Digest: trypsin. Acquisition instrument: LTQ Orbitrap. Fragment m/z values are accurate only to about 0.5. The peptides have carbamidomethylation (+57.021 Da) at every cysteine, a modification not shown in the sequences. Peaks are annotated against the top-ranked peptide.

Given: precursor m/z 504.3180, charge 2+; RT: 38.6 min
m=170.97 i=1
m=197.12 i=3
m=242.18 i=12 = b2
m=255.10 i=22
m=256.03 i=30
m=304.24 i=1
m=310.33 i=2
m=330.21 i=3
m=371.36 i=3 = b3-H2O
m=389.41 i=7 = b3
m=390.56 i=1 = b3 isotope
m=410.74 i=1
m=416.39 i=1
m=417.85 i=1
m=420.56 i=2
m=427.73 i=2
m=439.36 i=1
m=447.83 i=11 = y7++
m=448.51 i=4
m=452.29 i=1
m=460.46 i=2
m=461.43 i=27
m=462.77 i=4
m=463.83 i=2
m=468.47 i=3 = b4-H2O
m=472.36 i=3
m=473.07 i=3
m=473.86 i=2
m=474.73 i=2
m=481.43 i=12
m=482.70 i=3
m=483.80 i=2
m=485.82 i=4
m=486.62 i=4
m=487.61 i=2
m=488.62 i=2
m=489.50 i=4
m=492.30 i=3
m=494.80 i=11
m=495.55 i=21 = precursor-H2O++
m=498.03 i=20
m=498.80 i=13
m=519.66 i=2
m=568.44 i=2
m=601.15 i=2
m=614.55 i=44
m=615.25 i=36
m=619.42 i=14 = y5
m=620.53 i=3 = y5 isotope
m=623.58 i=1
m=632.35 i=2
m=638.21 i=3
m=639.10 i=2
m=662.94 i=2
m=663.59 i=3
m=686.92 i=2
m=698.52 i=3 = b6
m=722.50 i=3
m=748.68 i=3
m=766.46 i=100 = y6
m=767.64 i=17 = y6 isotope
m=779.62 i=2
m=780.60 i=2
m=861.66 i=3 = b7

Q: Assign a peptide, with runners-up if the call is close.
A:
1) IKFPLVYK (0.99)

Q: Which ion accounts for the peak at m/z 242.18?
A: m/z 242.18 is identified as b2, representing the first 2 residues (IK), charge 1+.

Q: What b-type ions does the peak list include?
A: b2, b3, b6 and b7.

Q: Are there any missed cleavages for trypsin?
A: Yes: after K2 (1 in all).